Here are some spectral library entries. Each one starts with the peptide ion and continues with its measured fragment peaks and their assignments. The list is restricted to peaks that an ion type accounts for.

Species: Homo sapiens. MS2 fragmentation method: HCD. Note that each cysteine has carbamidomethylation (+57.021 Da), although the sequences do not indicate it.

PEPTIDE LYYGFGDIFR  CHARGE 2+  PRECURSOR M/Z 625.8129
120.081  142 [imm(F)]
136.076  999 [imm(Y)]
158.093  21 [y1-NH3]
175.119  137 [y1]
177.103  26 [internal GF-CO]
193.098  14 [internal YG-CO]
205.098  20 [internal GF]
221.093  29 [internal YG]
233.165  24 [internal IF-CO]
249.160  462 [a2]
261.160  19 [internal IF]
277.155  88 [b2]
286.140  19 [internal GDI]
299.140  54 [internal YY-CO]
305.161  64 [y2-NH3]
320.125  44 [internal FGD]
322.188  39 [y2]
327.135  12 [internal YY]
368.161  11 [internal YGF]
377.146  48 [internal GFGD]
384.156  12 [internal YYG]
418.246  12 [y3-NH3]
435.272  183 [y3]
550.299  17 [y4]
607.321  94 [y5]
754.391  69 [y6]
794.388  17 [y7-NH3]
811.412  272 [y7]
957.449  14 [y8-NH3]
974.476  282 [y8]
1137.540  30 [y9]
Match confidence: 99%

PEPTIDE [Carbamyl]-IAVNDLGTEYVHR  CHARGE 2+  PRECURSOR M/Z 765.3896
129.102  472 [a1]
136.076  91 [imm(Y)]
143.118  138 [internal AV-CO]
157.097  544 [b1]
171.113  117 [internal AV]
175.119  332 [y1]
214.118  49 [internal VN]
228.134  999 [b2]
230.077  164 [internal ND]
285.156  59 [internal AVN]
295.152  107 [y2-NH3]
299.207  53 [a3]
312.178  208 [y2]
327.203  141 [b3]
329.146  222 [internal VND]
343.161  383 [internal NDL]
392.181  55 [internal EYV]
400.183  232 [internal AVND]
411.246  107 [y3]
556.273  42 [b5]
574.310  223 [y4]
703.353  141 [y5]
804.400  171 [y6]
843.411  61 [y7-H2O]
844.399  51 [y7-NH3]
861.421  946 [y7]
956.496  40 [y8-H2O]
974.506  494 [y8]
1072.505  60 [y9-NH3]
1089.532  315 [y9]
1186.554  135 [y10-NH3]
1203.576  643 [y10]
1302.644  122 [y11]
1373.681  144 [y12]
Match confidence: 99%

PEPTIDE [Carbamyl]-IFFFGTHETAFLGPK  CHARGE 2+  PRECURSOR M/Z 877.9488
120.081  504 [imm(F)]
127.087  75 [internal GP-CO]
129.102  418 [a1]
147.113  129 [y1]
155.082  52 [internal GP]
157.097  408 [b1]
226.155  93 [y2-H2O]
233.165  144 [internal FL-CO]
244.165  359 [y2]
261.160  207 [internal FL]
267.108  52 [internal HE]
267.149  260 [internal FF-CO]
295.144  169 [internal FF]
301.187  557 [y3]
304.165  999 [b2]
352.165  56 [internal FFG]
414.271  187 [y4]
425.174  50 [internal GTHE]
451.233  199 [b3]
500.266  157 [y9++]
550.791  53 [y10++]
561.340  145 [y5]
579.302  99 [y11++]
632.376  110 [y6]
652.835  234 [y12++]
726.372  91 [y13++]
733.424  285 [y7]
799.903  69 [y14++]
800.404  106 [y14++ isotope]
862.466  303 [y8]
999.527  261 [y9]
1100.572  94 [y10]
1139.583  47 [y11-H2O]
1157.595  333 [y11]
1304.661  240 [y12]
1451.731  119 [y13]
Match confidence: 99%